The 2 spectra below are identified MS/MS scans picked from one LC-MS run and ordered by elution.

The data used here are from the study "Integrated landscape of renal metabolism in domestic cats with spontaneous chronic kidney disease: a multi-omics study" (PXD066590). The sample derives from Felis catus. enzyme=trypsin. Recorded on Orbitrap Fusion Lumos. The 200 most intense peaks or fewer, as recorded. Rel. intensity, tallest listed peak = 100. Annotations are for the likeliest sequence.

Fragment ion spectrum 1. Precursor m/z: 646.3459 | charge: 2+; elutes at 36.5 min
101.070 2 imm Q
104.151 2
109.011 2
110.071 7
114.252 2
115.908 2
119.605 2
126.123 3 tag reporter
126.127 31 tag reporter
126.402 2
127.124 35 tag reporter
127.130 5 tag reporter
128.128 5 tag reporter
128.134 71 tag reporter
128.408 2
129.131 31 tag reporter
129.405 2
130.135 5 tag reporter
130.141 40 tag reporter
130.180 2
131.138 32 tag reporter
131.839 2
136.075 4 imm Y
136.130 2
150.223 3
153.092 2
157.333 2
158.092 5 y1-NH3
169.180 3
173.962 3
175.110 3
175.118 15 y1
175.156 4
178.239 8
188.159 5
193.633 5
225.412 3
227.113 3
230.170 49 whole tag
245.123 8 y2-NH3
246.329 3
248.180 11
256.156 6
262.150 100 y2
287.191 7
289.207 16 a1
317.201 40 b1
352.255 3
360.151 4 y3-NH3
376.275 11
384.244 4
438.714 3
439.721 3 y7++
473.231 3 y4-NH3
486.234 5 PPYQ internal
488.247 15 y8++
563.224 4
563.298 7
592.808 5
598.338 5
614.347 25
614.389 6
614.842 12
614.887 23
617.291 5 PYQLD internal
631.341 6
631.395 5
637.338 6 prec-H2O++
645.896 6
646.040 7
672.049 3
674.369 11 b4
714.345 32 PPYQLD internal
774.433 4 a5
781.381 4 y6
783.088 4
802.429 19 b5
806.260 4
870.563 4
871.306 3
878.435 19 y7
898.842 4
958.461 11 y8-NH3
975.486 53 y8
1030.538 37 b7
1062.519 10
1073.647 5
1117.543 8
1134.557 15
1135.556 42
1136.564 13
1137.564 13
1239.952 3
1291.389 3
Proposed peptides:
1) [TMT6plex]-SPPYQLDSR [99%]
Cleavages seen: 7 of 8; Residues the ladder does not order: L6-D7

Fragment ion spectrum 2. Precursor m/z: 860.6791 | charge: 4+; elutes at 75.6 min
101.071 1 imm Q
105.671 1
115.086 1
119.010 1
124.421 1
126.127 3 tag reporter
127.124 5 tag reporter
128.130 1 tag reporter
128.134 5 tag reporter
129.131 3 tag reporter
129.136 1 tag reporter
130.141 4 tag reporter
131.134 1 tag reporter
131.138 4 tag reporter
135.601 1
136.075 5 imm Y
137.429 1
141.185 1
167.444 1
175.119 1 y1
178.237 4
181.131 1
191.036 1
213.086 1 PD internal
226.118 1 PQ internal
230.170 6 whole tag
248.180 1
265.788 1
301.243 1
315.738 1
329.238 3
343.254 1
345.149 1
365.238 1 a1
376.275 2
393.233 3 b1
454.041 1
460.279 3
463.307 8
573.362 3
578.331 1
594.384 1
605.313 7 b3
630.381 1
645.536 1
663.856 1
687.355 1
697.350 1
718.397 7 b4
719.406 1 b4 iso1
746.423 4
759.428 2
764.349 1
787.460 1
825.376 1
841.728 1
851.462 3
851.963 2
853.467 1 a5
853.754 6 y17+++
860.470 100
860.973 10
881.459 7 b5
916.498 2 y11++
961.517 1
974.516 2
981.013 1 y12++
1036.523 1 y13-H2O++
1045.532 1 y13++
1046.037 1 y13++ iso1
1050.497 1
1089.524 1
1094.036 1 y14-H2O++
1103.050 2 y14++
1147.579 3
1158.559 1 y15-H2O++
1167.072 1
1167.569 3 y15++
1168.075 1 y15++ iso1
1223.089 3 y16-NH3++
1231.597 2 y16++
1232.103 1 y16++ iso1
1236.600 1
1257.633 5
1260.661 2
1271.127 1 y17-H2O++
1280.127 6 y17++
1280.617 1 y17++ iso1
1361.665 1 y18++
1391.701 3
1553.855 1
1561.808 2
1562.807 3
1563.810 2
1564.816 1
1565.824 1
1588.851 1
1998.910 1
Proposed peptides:
1) [TMT6plex]-YPDLYPQEDEEEEEEEK[TMT6plex]K[TMT6plex]PAER [99%]
Cleavages seen: 11 of 21; Residues the ladder does not order: P2-D3, E12-E21